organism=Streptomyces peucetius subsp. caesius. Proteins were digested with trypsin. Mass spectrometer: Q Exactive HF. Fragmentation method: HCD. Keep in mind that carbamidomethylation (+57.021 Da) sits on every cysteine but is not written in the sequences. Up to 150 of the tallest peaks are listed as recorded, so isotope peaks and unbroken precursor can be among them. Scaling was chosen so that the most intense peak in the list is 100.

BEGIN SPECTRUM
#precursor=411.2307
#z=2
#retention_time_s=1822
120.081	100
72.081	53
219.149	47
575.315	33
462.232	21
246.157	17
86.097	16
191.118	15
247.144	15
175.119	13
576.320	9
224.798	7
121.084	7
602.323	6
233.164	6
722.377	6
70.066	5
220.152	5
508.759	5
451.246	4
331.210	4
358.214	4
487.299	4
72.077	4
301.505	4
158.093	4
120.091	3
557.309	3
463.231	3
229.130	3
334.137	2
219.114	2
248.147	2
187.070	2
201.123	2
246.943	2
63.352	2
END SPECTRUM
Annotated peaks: 175.119 = y1+, 246.157 = y2+, 462.232 = y4+, 575.315 = y5+, 722.377 = y6+, 247.144 = b2+, 158.093 = y1-NH3+, 557.309 = y5-H2O+, 219.149 = a2+, 201.123 = int. LS, 72.081 = Imm-V, 86.097 = Imm-L/I, 120.081 = Imm-F, 121.084 = Imm-F M+1, 220.152 = a2+ M+1, 248.147 = b2+ M+1, 463.231 = y4+ M+1, 576.320 = y5+ M+1
Leading candidate: VFLSEAR
How sure: very strong, 99%
Modified residues: none | Calculated monoisotopic mass: 820.4443 Da | Matched intensity: 81%